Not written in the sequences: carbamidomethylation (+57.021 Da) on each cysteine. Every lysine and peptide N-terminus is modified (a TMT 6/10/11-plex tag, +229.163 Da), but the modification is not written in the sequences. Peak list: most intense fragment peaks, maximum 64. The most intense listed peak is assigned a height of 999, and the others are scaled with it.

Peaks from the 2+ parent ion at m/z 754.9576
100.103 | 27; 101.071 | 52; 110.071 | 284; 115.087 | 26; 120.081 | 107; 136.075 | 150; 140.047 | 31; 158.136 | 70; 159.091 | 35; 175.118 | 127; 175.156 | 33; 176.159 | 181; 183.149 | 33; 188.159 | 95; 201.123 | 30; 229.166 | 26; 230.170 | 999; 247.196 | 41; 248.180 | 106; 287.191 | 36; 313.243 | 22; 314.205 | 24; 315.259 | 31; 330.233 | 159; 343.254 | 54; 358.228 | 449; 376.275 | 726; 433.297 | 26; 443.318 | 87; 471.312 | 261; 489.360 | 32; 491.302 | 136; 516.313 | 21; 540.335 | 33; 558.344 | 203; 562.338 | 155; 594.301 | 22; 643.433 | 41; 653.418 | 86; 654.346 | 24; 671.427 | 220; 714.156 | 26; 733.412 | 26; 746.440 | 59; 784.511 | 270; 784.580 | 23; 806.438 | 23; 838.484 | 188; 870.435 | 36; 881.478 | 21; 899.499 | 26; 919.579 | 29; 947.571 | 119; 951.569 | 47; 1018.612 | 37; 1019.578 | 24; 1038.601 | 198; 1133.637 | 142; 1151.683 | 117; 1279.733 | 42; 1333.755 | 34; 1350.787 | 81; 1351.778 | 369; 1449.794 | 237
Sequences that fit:
* QISLLYADK: 0.99
Elemental formula: C64[13C]8H119N13[15N]2O19; Theoretical neutral mass: 1507.9016 Da; Precursor mass error: -0.6 ppm; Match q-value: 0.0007
Fragment assignments: 101.071 (imm(Q)), 136.075 (imm(Y)), 201.123 (internal IS), 230.170 (tag ion), 314.205 (internal ISL), 330.233 (a1), 358.228 (b1), 376.275 (y1), 443.318 (a2), 471.312 (b2), 491.302 (y2), 540.335 (b3-H2O), 558.344 (b3), 562.338 (y3), 643.433 (a4), 653.418 (b4-H2O), 671.427 (b4), 746.440 (parent-NH3++), 784.511 (b5), 838.484 (y5), 919.579 (a6), 947.571 (b6), 951.569 (y6), 1018.612 (b7), 1038.601 (y7), 1133.637 (b8), 1151.683 (y8)

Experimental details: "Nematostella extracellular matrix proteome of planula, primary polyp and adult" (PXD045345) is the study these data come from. The origin of the sample is Nematostella vectensis. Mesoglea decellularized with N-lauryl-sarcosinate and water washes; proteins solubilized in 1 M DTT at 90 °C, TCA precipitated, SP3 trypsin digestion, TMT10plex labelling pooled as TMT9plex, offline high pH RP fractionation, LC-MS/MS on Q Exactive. The sample: material: decellularized mesoglea (extracellular matrix). The peptides come from proteins digested with trypsin. Measurements were performed with Q Exactive as the instrument.